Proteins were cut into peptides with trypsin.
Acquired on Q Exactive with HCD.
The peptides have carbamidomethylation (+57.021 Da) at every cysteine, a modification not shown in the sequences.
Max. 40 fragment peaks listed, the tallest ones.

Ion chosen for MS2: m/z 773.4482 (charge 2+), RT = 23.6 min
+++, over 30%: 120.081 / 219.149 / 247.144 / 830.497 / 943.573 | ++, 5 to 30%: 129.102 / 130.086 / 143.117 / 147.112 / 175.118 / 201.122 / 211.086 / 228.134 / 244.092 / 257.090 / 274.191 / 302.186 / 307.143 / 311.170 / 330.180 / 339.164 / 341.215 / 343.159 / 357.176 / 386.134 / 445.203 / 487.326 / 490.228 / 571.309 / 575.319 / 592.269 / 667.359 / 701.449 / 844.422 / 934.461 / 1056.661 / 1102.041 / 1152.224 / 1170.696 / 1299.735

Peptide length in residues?
The peptide is 13 residues long.

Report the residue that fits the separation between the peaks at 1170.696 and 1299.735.
The step is 129.039; glutamate (E) has residue mass 129.043 and matches it.

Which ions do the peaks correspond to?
[(120.08, "imm(F)"), (219.15, "a2"), (943.57, "y8"), (830.50, "y7"), (247.14, "b2"), (490.23, "b4"), (487.33, "y4"), (129.10, "y1-H2O"), (701.45, "y6"), (357.18, "int ENI"), (1299.74, "y11"), (1170.70, "y10"), (147.11, "y1"), (244.09, "int EN"), (339.16, "int ENI-H2O"), (228.13, "int NI"), (341.22, "int NII"), (1056.66, "y9"), (343.16, "int VEN"), (130.09, "y1-NH3")]

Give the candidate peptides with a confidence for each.
#1 FVENIIETLNLLK | 99%